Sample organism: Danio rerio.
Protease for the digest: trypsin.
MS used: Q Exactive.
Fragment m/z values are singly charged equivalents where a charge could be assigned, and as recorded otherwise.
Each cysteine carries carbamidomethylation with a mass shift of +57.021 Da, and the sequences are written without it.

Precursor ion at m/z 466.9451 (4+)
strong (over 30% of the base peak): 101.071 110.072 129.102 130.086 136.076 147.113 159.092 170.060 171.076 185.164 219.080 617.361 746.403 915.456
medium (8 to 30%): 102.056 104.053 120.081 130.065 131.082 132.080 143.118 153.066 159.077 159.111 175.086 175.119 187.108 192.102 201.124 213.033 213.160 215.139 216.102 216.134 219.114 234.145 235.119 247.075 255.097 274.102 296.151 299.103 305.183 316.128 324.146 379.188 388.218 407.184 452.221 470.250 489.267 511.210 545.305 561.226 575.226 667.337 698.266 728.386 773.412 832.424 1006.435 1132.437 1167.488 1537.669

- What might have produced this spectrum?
  DMQWHPHGCYTM[Oxidation]ASK
Estimated probability: 99%
Alternative assignments: none

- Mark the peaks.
  147.113 y1; 234.145 y2; 305.183 y3; 452.221 y4; 1167.488 y10; 247.075 b2; 698.266 b5; 575.226 b9(2+); 129.102 y1-H2O; 130.086 y1-NH3; 216.134 y2-H2O; 388.218 y4-CH4SO; 489.267 y5-CH4SO; 1006.435 y9-CH4SO; 219.080 a2; 101.071 immonium Q; 104.053 immonium M; 110.072 immonium H; 136.076 immonium Y; 159.092 immonium W

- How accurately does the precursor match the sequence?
  The theoretical m/z is 466.9446, which gives an error of +1.2 ppm.

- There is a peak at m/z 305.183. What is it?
  Identity of m/z 305.183: y3 - the last 3 residues (ASK), charge 1+.

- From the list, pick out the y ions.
  y1, y2, y3, y4 and y10.

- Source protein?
  Beta-crystallin B1 (crybb1l1, E7F8M1), residues 205 to 219.